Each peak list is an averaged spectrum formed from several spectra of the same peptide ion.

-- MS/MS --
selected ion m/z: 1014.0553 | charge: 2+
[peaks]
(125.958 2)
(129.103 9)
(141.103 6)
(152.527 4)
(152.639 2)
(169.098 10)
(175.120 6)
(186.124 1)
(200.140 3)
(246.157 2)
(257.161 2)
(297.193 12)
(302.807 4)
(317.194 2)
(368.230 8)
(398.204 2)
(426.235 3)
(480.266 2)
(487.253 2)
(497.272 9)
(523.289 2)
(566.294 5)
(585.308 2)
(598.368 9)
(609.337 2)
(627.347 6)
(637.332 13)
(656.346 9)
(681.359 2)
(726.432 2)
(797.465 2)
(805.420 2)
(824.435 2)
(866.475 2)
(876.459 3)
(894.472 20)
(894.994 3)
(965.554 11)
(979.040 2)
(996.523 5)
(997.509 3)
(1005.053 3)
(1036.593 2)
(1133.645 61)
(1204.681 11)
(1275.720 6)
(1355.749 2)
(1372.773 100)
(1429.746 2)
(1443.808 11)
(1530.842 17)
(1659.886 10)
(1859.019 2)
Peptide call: APAKESAPAAPAPAAQPALAAR (99%)
Mods: none; Theoretical neutral mass: 2026.0960 Da; Share of listed intensity explained: 84%; Bond coverage: 16 of 21; Residues whose order the peaks leave open: A1-P2, A3-K4, P13-A14, P17-L19
Ion assignments: 1372.773 [y15] | 1133.645 [y12] | 894.472 [b10] | 1530.842 [y17] | 637.332 [b7-18] | 297.193 [internal PAK] | 1443.808 [y16] | 965.554 [y10] | 1204.681 [y13] | 1659.886 [y18] | 169.098 [b2] | 497.272 [b5] | 598.368 [y6] | 368.230 [b4] | 175.120 [y1] | 1275.720 [y14] | 141.103 [a2] | 566.294 [b6-18] | 876.459 [b10-18] | 200.140 [internal AK] | 1005.053 [parent-18(2+)] | 426.235 [internal PAKE] | 866.475 [a10] | 1036.593 [y11] | 317.194 [y3] | 1355.749 [y15-17] | 726.432 [y7] | 797.465 [y8] | 1859.019 [y20] | 1429.746 [b16] | 805.420 [b9-18] | 246.157 [y2]

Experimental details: This sample is of Escherichia coli origin. Fragmentation technique: HCD.